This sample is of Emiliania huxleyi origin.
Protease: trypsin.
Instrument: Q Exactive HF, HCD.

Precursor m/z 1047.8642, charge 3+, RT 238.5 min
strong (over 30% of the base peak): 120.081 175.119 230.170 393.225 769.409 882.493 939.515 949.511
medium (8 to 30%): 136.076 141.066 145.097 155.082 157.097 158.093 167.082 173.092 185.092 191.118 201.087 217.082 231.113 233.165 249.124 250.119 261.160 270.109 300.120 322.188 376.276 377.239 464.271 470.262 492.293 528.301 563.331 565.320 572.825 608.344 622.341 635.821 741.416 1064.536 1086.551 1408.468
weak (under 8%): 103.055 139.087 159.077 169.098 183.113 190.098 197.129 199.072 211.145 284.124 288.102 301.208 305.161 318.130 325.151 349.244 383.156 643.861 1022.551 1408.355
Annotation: 175.119 y1 +R; 322.188 y2 +F; 393.225 y3 +A; 492.293 y4 +V; 563.331 y5 +A; 949.511 y9; 1064.536 y10 +D; 377.239 b1 +[+229.1629]-F; 464.271 b2 +S; 565.320 b3 +T; 622.341 b4 +G; 769.409 b5 +F; 882.493 b6 +L; 939.515 b7 +G; 1086.551 b8 +M[+15.9949]; 158.093 y1-NH3; 305.161 y2-NH3; 1022.551 b8-CH4SO; 349.244 a1; 741.416 a5; 141.066 internal-TG-H2O; 145.097 internal-TA-CO; 155.082 internal-TA-H2O; 157.097 internal-PS-CO; 159.077 internal-TG; 167.082 internal-PS-H2O; 173.092 internal-TA; 185.092 internal-PS; 199.072 internal-TD-H2O; 201.087 internal-AE; 217.082 internal-TD; 233.165 internal-FL-CO; 261.160 internal-FL; 300.120 internal-DPS; 318.130 internal-TTD; 120.081 imm F; 230.170 intact tag
Assignment: [+229.1629]-FSTGFLGM[+15.9949]TTDTAEFLLDPSTTAVAFR [0.99]
Modified residues: a TMT 6/10/11-plex tag on the N-terminus and oxidation on M8
Elemental formula: C139[13C]4H218N31[15N]O45S
Precursor error: +4.1 ppm
Explained intensity: 79%
Bond coverage: 15 of 26
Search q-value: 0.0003
Source protein: Uncharacterized protein (EHUX00137_LOCUS45724, A0A7S3X5V1)
Protein positions: 196-222
Taxon: Emiliania huxleyi
Observed mass: 3140.571 Da
Residues whose order the peaks leave open: T9-L17, P19-T22